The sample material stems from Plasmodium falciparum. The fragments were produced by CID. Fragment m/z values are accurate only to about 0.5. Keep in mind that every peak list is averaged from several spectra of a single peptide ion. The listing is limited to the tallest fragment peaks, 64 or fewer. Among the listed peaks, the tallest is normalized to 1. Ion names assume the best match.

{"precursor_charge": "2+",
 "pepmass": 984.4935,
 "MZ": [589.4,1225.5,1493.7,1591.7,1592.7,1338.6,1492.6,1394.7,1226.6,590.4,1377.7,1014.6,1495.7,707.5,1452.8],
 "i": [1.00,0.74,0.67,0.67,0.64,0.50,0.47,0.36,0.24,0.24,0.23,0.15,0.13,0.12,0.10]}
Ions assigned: y5 589.4, y5 isotope 590.4, a11 1014.6, y11 1225.5, y11 isotope 1226.6, y12 1338.6, b15-H3PO4 1394.7, b15 1492.6, b16-H3PO4 1493.7, b16 1591.7, b16 isotope 1592.7
Best candidate: TGISASILNNAAS[+79.9663]VIVSDR, probability 85%
PTMs: phosphorylation on S13
Elemental formula: C79H139N24O32P
Calculated monoisotopic mass: 1966.9725 Da
Matched intensity: 91%